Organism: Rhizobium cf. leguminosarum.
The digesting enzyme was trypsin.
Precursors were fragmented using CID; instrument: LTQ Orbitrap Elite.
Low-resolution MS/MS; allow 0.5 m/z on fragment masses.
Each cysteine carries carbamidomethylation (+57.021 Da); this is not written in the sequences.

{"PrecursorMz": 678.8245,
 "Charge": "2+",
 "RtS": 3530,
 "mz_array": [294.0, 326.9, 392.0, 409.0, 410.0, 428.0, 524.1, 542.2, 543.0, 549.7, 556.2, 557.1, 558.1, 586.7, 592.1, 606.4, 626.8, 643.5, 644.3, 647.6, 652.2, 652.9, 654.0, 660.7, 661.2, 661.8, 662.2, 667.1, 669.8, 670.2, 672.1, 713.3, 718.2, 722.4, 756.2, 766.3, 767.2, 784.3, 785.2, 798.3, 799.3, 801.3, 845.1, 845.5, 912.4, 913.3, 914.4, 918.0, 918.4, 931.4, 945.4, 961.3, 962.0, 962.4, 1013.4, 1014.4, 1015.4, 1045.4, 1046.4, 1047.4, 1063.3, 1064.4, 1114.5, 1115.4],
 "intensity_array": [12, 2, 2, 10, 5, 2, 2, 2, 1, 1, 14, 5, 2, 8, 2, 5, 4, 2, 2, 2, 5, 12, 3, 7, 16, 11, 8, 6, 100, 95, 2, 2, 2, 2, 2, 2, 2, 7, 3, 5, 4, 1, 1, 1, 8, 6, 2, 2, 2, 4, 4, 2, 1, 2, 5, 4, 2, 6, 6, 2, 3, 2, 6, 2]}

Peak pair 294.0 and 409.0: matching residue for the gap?
Between the peaks lies a gap of 115.0, matching aspartate (D), for which the residue mass is 115.0.

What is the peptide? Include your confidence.
QNTTNEIFDFK
Confidence: firm, 99%
Alternatives: none

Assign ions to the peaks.
294.0,y2
392.0,y3-NH3
409.0,y3
428.0,b4-NH3
542.2,b5-NH3
556.2,y4
557.1,y4 iso1
652.2,y5-NH3
669.8,prec-H2O++
784.3,b7-NH3
785.2,b7-NH3 iso1
798.3,y6
801.3,b7
912.4,y7
931.4,b8-NH3
1013.4,y8
1014.4,y8 iso1
1045.4,b9-H2O
1046.4,b9-NH3
1047.4,b9-NH3 iso1
1063.3,b9
1064.4,b9 iso1
1114.5,y9
1115.4,y9 iso1

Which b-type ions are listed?
b7 and b9.

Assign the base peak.
Assignment for m/z 669.8: prec-H2O++, i.e. the whole peptide after loss of water.

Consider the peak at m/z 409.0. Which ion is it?
What appears at m/z 409.0 is y3, namely the last 3 residues (DFK), charge 1+.